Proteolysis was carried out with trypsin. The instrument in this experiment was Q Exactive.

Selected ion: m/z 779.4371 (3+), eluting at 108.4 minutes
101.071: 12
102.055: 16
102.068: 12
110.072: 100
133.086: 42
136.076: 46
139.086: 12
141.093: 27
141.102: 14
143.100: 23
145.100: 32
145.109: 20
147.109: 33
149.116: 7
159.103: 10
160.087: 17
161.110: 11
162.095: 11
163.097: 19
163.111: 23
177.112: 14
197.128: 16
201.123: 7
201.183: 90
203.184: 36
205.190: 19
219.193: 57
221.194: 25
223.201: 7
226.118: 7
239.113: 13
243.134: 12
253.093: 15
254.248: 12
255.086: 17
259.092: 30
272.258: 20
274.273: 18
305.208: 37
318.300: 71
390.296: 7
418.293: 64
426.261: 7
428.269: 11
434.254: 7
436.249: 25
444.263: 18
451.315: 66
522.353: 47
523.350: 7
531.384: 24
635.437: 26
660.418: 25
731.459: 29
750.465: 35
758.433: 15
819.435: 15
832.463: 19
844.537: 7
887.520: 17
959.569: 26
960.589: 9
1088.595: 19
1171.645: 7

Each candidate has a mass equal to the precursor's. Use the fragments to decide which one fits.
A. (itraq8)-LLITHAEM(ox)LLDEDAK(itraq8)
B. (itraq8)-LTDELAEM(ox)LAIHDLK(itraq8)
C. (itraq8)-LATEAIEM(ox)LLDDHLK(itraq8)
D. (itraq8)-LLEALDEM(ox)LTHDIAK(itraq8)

(itraq8)-LLEALDEM(ox)LTHDIAK(itraq8), option D.

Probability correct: 99%
Fragment ions: imm E = 102.055; imm H = 110.072; intact tag = 305.208; a1 = 390.296; b1 = 418.293; y5(2+) = 444.263; y1 = 451.315; y2 = 522.353; b2 = 531.384; y3 = 635.437; b3 = 660.418; b4 = 731.459; y4 = 750.465; b5 = 844.537; y5 = 887.520; b6 = 959.569; b7 = 1088.595; b8-CH4SO = 1171.645